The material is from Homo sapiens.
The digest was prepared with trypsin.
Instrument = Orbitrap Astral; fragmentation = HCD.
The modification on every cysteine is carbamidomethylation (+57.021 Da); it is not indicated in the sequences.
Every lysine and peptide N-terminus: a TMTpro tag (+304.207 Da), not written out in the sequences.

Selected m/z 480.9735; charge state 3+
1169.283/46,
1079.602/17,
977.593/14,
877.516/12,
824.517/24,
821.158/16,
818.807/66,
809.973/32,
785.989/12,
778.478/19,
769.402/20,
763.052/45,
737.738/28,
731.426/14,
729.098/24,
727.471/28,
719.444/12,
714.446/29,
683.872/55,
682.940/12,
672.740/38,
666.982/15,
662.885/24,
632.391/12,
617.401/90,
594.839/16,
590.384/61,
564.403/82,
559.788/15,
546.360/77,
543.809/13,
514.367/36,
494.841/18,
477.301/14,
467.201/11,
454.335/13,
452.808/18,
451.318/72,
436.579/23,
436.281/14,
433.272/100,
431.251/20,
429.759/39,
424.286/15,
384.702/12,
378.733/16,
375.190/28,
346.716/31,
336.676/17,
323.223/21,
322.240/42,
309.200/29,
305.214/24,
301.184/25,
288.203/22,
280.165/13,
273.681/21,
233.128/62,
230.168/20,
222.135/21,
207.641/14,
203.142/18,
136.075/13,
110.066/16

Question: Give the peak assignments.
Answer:
y(1) +K: 451.318
y(2) +L: 564.403
y(3) +Y: 727.471
y(4) +P: 824.517
b(1) +Q: 433.272
b(2) +L: 546.360
b(4) +AP: 714.446
b(5) +Y: 877.516
immonium Y: 136.075
whole tag: 305.214

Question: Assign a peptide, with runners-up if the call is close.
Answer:
  QLAPYLK (confidence 99%)

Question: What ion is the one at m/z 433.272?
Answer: That's b(1) at m/z 433.272, in other words the first residue (Q), charge 1+.

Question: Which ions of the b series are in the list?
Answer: b1, b2, b4 and b5.

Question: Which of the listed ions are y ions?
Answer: y1, y2, y3 and y4.